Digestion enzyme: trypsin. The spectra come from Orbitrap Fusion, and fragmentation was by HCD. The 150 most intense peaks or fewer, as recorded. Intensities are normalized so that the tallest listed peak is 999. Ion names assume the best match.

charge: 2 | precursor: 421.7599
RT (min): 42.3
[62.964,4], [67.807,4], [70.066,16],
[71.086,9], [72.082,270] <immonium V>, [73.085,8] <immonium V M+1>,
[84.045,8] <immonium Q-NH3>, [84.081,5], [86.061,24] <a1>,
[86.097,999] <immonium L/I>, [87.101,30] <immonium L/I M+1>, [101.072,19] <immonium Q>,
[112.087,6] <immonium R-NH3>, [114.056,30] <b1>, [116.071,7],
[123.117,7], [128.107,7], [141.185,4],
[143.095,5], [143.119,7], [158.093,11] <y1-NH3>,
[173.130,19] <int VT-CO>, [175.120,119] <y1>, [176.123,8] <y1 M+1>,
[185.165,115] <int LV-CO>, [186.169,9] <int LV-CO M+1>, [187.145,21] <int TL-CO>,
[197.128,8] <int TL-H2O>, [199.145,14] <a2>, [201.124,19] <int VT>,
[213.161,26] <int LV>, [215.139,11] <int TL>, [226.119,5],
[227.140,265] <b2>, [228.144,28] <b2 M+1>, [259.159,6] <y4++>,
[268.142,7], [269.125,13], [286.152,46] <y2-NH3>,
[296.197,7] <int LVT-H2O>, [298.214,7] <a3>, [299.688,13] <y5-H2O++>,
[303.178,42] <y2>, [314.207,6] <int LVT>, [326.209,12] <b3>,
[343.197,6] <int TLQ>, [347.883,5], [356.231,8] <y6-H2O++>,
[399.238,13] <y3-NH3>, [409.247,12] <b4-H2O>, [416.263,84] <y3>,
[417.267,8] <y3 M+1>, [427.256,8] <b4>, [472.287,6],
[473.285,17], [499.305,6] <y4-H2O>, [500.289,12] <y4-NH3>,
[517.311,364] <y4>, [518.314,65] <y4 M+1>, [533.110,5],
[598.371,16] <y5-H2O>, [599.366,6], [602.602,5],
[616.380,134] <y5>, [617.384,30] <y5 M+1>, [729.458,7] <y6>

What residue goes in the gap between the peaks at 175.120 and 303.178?
The residue matching the gap of 128.058 is glutamine (Q), residue mass 128.059.

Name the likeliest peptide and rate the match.
[Acetyl]-ALVTLQR
Match confidence: 0.99
Competing matches: none found

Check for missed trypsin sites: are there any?
Missed cleavages: none.

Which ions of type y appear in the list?
y1, y2, y3, y4, y5 and y6.

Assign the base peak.
m/z 86.097 is identified as immonium L/I, representing the immonium ion of leucine or isoleucine.